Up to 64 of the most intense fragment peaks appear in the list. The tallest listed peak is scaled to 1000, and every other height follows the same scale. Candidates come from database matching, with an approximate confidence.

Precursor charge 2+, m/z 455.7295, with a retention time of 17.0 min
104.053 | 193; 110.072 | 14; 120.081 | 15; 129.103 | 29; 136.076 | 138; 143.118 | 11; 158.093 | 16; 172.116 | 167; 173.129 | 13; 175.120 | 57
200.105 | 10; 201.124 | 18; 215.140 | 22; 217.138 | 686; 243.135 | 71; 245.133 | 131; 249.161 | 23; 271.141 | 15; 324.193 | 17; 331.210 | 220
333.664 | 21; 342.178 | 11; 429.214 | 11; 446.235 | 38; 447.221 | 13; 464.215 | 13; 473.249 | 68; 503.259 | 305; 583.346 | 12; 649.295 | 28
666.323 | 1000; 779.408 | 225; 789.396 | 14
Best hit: MLYGDGVR (99%)
PTMs: none
Calculated mass: 909.4378 Da
Mass error: +7.3 ppm
Cleavages seen: 6 of 7
Protein: Conserved domain protein (DVU_1985, Q72AK7)
Location: 54-61
Order taken from the database: G6-V7
Fragment annotation: 104.05 Imm-M, 136.08 Imm-Y, 158.09 y1-NH3, 175.12 y1, 217.14 a2, 245.13 b2, 331.21 y3, 333.66 y6++, 429.21 y4-NH3, 446.24 y4, 503.26 y5, 649.30 y6-NH3, 666.32 y6, 779.41 y7

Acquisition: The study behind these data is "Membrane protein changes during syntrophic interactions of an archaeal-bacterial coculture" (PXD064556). Species listed for the study: Nitratidesulfovibrio vulgaris str. Hildenborough and Methanococcus maripaludis S2. Conditions of this sample: material: whole cells; medium: CCMA medium, anaerobic, 37 °C; time: stationary phase. Proteins were subjected to digestion with trypsin. Note that the data were acquired on Orbitrap Exploris 480 with HCD fragmentation.